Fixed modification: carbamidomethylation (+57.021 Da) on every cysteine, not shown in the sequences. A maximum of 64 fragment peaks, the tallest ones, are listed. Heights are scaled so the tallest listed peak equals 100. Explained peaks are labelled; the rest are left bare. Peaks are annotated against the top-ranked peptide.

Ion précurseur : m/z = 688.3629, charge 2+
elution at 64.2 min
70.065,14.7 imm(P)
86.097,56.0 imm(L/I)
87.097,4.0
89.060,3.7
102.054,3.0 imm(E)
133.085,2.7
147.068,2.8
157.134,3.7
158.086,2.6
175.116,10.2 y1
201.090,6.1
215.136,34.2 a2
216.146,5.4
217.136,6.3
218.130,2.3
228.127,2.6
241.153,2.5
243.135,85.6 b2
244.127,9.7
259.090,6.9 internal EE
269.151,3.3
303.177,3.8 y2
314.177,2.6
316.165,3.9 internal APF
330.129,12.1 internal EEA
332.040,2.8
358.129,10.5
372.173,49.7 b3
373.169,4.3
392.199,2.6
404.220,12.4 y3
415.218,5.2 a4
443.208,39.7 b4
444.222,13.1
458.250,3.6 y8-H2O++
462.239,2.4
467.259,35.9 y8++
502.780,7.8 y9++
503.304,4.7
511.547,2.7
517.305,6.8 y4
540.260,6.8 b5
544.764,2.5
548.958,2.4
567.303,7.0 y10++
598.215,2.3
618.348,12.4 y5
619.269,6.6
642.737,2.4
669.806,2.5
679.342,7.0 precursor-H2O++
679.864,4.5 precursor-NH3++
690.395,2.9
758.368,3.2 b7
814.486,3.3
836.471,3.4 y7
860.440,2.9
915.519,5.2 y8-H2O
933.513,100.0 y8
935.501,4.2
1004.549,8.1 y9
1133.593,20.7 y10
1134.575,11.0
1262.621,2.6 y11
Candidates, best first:
  IEEAPFATLTQR | 99%
PTMs: none | Chemical formula: C61H98N16O20 | Calculated monoisotopic mass: 1374.7143 Da | Bonds covered: 10 of 11 | From protein: ABC transporter substrate-binding protein (dppA, I3R0P6) | Residues: 469-480 | Species: Haloferax mediterranei | Residues the ladder does not order: F6-A7

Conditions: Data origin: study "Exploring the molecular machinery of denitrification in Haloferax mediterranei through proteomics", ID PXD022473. Origin (species): Haloferax mediterranei ATCC 33500. Conditions of this sample: strain: R-4 (ATCC 33500); material: membrane fraction (detergent micelles); genotype: wild type; treatment: anaerobic with 50 mM nitrate (denitrifying); time: 6 days anaerobic incubation; medium: 20% salt water with 0.5% yeast extract; extract: Triton X-100 solubilised membrane proteins; method: reversed-phase peptide LC, positive ESI QTOF, Auto MS/MS. Digestion was done with trypsin. Precursors were fragmented using CID.